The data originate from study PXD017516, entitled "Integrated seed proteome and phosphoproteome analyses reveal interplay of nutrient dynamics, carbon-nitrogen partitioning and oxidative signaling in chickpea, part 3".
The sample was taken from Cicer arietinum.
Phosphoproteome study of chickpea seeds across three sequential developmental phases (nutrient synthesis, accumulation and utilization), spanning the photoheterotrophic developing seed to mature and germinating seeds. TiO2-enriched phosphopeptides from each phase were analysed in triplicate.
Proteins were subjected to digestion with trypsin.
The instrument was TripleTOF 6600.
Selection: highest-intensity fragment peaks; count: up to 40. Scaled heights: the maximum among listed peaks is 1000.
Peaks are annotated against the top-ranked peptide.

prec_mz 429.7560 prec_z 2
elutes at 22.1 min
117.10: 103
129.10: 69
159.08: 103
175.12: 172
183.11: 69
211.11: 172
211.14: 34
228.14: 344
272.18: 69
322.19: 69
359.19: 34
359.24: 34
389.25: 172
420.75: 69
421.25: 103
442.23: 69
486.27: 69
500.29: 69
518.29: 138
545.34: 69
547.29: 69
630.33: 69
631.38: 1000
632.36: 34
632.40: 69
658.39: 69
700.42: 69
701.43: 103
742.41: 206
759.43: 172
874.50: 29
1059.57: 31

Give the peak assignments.
175.12: y1 +R
389.25: y3 +TL
518.29: y4 +E
631.38: y5 +I
759.43: y6 +Q
228.14: b2 +VQ
500.29: y4-H2O
742.41: y6-NH3
211.11: b2-NH3
420.75: p-H2O++
421.25: p-NH3++

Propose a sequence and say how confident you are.
VQIETLR, highly likely; VQLETLR, less likely

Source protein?
Golgin candidate 6 isoform X1 (LOC101505721, A0A1S2XGY2), residues 766 to 772 (not unique: other genes encoding it, 1).

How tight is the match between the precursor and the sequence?
Taking 429.7558 as the calculated m/z, the error equals +0.4 ppm.

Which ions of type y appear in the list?
y1, y3, y4, y5 and y6.

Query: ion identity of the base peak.
The signal at m/z 631.38 corresponds to y5, namely the last 5 residues (IETLR), charge 1+.